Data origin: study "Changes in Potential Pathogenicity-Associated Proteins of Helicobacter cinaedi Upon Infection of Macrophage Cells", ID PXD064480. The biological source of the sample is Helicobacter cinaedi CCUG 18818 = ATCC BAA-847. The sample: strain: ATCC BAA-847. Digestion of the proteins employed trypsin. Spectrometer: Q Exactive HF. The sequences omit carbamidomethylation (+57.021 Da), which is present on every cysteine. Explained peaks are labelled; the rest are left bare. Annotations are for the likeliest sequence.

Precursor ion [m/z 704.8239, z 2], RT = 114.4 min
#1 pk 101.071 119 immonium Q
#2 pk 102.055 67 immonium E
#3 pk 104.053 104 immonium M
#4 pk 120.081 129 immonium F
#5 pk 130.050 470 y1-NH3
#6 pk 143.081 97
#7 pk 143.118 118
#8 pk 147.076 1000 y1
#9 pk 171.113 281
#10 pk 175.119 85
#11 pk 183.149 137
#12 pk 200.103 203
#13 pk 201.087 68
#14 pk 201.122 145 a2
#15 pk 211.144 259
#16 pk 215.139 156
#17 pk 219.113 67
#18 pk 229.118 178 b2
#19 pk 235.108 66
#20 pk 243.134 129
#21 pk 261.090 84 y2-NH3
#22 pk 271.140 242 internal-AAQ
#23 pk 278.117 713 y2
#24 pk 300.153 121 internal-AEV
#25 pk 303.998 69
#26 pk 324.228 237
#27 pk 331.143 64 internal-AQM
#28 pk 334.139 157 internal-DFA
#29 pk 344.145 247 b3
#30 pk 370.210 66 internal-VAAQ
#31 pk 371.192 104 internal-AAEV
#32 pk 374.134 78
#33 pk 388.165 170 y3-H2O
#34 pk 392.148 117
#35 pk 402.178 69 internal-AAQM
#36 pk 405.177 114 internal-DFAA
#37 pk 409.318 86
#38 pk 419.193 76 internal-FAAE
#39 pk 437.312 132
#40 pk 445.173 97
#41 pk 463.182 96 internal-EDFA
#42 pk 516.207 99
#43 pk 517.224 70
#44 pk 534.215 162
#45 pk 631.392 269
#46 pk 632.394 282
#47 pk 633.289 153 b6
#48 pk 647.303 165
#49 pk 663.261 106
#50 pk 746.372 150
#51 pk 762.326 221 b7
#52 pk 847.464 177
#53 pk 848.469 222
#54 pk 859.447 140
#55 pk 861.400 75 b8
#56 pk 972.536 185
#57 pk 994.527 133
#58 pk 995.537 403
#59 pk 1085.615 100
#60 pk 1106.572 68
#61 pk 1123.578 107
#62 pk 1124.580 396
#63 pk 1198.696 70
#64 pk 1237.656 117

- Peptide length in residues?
  Its length is 13 residues.

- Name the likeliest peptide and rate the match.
  VEDFAAEVAAQMQ - 0.99
Further peaks fit a co-eluting peptide: LPLIIIVGEEGAGK (2+), giving b2 211.144, b3 324.228, b4 437.312, y7 647.303, y8 746.372, y9 859.447, y10 972.536, y11 1085.615, y12 1198.696